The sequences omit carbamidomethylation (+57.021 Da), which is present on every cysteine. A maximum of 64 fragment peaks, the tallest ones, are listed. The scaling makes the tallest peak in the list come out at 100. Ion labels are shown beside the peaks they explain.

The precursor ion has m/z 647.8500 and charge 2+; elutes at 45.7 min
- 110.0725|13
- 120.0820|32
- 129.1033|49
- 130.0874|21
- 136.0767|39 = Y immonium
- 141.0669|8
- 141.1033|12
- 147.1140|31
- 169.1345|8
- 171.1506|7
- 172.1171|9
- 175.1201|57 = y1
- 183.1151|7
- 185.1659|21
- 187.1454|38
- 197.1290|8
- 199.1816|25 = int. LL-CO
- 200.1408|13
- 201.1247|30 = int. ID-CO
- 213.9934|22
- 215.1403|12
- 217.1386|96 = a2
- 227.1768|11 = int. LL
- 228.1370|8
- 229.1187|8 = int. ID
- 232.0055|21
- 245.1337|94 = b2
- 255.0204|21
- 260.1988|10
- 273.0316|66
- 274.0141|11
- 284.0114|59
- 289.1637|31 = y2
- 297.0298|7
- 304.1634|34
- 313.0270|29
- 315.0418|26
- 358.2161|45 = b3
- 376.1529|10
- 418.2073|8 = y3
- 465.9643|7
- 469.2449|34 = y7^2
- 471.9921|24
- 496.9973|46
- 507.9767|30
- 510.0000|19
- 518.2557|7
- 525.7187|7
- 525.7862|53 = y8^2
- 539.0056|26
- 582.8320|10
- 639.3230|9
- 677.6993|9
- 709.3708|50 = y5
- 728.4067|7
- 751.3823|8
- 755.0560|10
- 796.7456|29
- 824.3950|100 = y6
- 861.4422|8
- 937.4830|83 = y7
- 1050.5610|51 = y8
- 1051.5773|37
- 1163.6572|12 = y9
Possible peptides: {"MLLIDYKENR": "99%"}
Elemental formula: C57H95N15O17S; Theoretical neutral mass: 1293.6751 Da; Mass error: +8.0 ppm; Bond coverage: 8 of 9; Protein match: Plexin-A4 (PLXNA4, Q9HCM2); Protein positions: 117-126; Taxon: Homo sapiens; Observed mass: 1293.685 Da; Stretches of unproven order: Y6-K7

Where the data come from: Sample from Homo sapiens. Proteins were subjected to digestion with trypsin. Fragmented by HCD.